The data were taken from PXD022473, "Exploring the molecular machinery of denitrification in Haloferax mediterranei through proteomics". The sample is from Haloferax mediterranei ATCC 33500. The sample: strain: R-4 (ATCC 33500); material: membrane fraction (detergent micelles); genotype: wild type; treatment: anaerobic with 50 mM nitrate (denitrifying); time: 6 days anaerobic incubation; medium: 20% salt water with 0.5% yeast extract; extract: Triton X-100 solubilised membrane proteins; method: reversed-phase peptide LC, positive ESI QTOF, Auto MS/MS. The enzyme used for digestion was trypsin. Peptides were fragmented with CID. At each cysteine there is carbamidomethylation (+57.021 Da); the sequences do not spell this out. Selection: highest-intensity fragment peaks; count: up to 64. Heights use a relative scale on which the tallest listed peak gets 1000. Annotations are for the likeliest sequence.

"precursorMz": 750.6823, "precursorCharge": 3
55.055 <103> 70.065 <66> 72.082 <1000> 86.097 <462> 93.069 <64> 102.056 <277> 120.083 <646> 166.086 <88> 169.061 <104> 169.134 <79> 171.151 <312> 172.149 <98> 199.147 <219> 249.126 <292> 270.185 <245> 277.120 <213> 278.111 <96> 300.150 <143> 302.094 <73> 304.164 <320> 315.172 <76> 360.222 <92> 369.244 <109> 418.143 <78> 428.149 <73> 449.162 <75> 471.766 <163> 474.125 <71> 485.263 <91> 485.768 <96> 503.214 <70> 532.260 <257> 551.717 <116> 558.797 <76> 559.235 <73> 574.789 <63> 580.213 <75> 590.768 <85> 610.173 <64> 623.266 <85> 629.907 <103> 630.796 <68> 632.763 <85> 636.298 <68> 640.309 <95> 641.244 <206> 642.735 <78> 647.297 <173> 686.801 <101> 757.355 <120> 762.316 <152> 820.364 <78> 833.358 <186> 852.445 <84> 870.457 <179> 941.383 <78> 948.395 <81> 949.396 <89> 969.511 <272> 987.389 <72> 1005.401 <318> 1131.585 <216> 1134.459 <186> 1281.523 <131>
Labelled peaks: 304.164 y2 | 647.297 y5 | 762.316 y6 | 833.358 y7 | 948.395 y8 | 1005.401 y9 | 503.214 y9(2+) | 1134.459 y10 | 1281.523 y11 | 199.147 b2 | 369.244 b4 | 870.457 b9 | 969.511 b10 | 987.389 y9-H2O | 632.763 y11-NH3(2+) | 852.445 b9-H2O | 171.151 a2 | 277.120 internal FE | 72.082 V immonium | 86.097 L/I immonium | 102.056 E immonium | 120.083 F immonium | 949.396 y8 M+1
Call: VVGLSDGELVFEGDADDLDER 99%
Theoretical neutral mass: 2249.0336 Da
Bonds covered: 11 of 20
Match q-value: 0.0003
Source protein: Phosphonate ABC transporter ATP-binding protein (phnC2, I3R6I6)
Residues: 216-236
Taxon: Haloferax mediterranei
Measured neutral mass: 2249.025 Da
Order not shown by the fragments: G3-L4, S5-L9, D17-D19, E20-R21